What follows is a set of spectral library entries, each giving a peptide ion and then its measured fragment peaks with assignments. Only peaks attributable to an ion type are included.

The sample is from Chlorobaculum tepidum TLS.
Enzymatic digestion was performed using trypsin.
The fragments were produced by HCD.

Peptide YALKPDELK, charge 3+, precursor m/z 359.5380
207.112	31	a2
235.107	6	b2
242.186	13	y2-H2O
260.197	41	y2
342.129	100	int(PDE)
371.229	18	y3-H2O
389.239	18	y3
455.214	34	int(PDEL)
504.267	16	y4
583.309	15	y5-H2O
601.319	98	y5
729.413	19	y6
P(correct): 0.99

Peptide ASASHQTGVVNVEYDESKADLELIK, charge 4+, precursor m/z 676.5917
186.123	35	int(VN-CO)
200.139	12	int(KA)
201.123	12	int(VE-CO)
212.103	8	b3-H2O
214.118	37	int(VN)
216.134	10	int(SK)
229.118	15	int(VE)
260.197	23	y2
343.162	8	int(NVE)
373.281	14	y3
424.191	8	int(ASHQ)
454.205	12	b5
526.761	8	b11++
564.320	8	y10-H2O++
582.262	20	b6
615.407	15	y5
630.837	12	y11++
683.307	8	b7
712.370	33	y12++
730.431	11	y6
740.332	53	b8
767.885	19	y13-H2O++
776.889	44	y13++
801.469	26	y7
811.406	17	a9
817.416	9	y14-H2O++
821.390	13	b9-H2O
826.424	22	y14++
839.400	100	b9
883.446	30	y15++
932.979	11	y16++
938.469	18	b10
1016.597	17	y9
1052.511	12	b11
1145.635	10	y10
1260.670	23	y11
1423.733	13	y12
1552.776	12	y13
P(correct): 0.99

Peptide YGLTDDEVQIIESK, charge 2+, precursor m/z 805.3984
193.097	16	a2
215.139	17	int(LT)
216.134	15	y2-H2O
217.082	14	int(TD)
221.092	100	b2
228.134	22	int(VQ)
234.145	59	y2
245.077	16	int(DE)
254.149	13	int(GLT-H2O)
272.161	17	int(GLT)
332.109	18	int(TDD)
334.176	14	b3
341.218	11	int(VQI)
344.144	13	int(DEV)
345.177	59	y3-H2O
355.235	11	int(QII)
357.177	15	int(EVQ)
360.105	18	int(DDE)
363.188	45	y3
459.173	21	int(DDEV)
461.152	18	int(TDDE)
472.202	12	int(DEVQ)
476.272	73	y4
589.356	47	y5
700.386	23	y6-NH3
717.416	35	y6
816.480	28	y7
945.526	21	y8
1060.553	33	y9
1175.581	53	y10
1276.626	63	y11
P(correct): 0.99

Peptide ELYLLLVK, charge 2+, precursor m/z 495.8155
199.181	25	int(LL-CO)
215.139	100	a2
227.176	61	int(LL)
246.181	64	y2
249.160	37	int(LY-CO)
277.155	31	int(LY)
359.265	89	y3
388.187	38	b3-H2O
390.240	60	int(LYL)
472.349	92	y4
585.433	70	y5
748.498	73	y6
P(correct): 0.99

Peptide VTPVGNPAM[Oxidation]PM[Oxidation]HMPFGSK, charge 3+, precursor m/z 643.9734
201.123	49	b2
254.150	25	int(PVG)
291.167	26	y3
316.133	41	int(PAM[Oxidation])
340.161	27	int(GNPA)
368.194	47	int(PVGN)
438.233	13	y4
517.278	18	y5-H2O
524.243	20	y9++
535.288	100	y5
649.806	71	y12-CH4SO++
666.329	16	y6
681.804	45	y12++
735.338	29	y14-CH4SO++
735.840	31	y14-CH4SO++ M+1
738.821	17	y13++
767.337	22	y14++
803.389	22	y7
983.479	74	y9-CH4SO
1047.476	90	y9
1130.513	35	y10-CH4SO
1298.606	18	y12-CH4SO
P(correct): 0.99